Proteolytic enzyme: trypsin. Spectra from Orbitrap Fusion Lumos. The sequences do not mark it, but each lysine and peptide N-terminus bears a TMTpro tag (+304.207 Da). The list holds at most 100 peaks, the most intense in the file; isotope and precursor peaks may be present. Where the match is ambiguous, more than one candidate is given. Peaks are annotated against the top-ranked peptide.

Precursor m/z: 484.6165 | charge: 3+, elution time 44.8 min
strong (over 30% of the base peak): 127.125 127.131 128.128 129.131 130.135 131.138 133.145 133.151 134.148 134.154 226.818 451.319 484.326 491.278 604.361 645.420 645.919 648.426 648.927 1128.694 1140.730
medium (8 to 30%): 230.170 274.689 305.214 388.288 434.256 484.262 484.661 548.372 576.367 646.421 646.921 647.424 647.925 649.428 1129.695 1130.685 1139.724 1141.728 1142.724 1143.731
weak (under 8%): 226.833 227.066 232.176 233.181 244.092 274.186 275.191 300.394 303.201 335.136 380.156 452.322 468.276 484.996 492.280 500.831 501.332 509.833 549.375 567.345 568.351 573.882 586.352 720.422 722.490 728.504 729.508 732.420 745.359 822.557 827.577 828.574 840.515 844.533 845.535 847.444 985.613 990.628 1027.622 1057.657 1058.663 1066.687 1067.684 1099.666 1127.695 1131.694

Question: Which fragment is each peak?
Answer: 451.319 y1, 548.372 y2, 274.689 y2²⁺, 303.201 y3²⁺, 720.422 y4, 434.256 b1, 491.278 b2, 604.361 b3, 732.420 b4, 847.444 b5, 586.352 b3-H2O, 576.367 a3, 305.214 intact tag, 127.125 reporter, 127.131 reporter, 128.128 reporter, 129.131 reporter, 130.135 reporter, 131.138 reporter, 133.145 reporter, 133.151 reporter, 134.148 reporter, 134.154 reporter, 275.191 y2²⁺ iso1, 452.322 y1 iso1, 492.280 b2 iso1, 549.375 y2 iso1

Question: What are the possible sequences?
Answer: EGLQDGPK (prob. 99%)

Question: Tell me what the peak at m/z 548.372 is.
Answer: It is y2 at m/z 548.372: the last 2 residues (PK), charge 1+.

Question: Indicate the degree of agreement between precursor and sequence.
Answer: Since the calculated m/z is 484.6165, the error works out to 0.0 ppm.

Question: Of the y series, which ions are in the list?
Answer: y1, y2, y3 and y4.